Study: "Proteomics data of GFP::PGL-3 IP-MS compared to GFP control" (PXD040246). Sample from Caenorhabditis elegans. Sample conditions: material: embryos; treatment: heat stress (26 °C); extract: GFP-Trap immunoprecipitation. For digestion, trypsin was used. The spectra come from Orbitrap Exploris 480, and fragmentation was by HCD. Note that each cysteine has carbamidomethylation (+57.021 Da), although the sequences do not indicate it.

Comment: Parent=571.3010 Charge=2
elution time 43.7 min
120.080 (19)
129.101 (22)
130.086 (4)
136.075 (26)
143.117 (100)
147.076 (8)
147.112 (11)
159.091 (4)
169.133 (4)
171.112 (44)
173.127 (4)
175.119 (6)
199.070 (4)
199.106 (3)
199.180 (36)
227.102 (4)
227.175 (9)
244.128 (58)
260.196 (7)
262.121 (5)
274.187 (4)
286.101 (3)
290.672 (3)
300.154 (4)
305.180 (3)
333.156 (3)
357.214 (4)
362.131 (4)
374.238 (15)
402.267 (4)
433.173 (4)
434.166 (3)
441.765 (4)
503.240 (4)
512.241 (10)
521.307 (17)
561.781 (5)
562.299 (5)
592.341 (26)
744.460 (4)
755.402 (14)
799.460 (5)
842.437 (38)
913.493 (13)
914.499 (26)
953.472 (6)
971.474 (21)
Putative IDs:
1. GLESYAFNLK | highly likely
Molecular formula: C53H80N12O16 | Calculated monoisotopic mass: 1140.5815 Da | Precursor error: +5.2 ppm | Matched intensity: 60% | Bonds covered: 8 of 9 | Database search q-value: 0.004 | From protein: Heat shock protein hsp-1 (hsp-1, P09446) | Taxon: Caenorhabditis elegans | Precursor neutral mass: 1140.587 Da | Termini: one end was not made by the enzyme | Residues whose order the peaks leave open: G1-L2
Marked peaks: imm(F) 120.080, y1-H2O 129.101, y1-NH3 130.086, imm(Y) 136.075, a2 143.117, y1 147.112, b2 171.112, y2 260.196, b3 300.154, int. AFN 333.156, y3-NH3 357.214, y3 374.238, y4 521.307, y5 592.341, y6 755.402, y7 842.437, y8-H2O 953.472, y8 971.474